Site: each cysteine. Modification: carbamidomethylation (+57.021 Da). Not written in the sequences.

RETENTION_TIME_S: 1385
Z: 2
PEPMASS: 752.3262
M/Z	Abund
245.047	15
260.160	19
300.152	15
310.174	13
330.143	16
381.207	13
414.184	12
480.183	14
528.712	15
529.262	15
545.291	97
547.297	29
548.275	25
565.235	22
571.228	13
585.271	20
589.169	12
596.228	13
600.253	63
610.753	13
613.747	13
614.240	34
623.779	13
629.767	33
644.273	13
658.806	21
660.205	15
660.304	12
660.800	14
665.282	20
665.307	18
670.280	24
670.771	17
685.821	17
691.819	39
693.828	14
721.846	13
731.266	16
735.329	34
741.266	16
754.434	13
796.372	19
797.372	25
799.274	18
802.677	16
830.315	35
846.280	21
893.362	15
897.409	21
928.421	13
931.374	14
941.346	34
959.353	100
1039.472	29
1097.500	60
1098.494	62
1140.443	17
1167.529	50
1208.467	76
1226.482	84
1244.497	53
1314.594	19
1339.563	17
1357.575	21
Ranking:
* IDAAGGDDDEPTSIQ | 80%
* something else | 20%
Neutral mass: 1502.638 Da
Peak labels:
260.160	y2
300.152	b3
545.291	y5
600.253	b7
830.315	b9
941.346	b10-H2O
959.353	b10
1226.482	b13-H2O
1244.497	b13
1339.563	b14-H2O
1357.575	b14

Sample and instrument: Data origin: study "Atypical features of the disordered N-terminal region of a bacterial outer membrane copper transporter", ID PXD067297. Taxon: Caulobacter vibrioides NA1000. Experimental condition: strain: NA1000; medium: PYE. The sample was digested using trypsin. Tandem mass spectra were obtained on timsTOF Pro.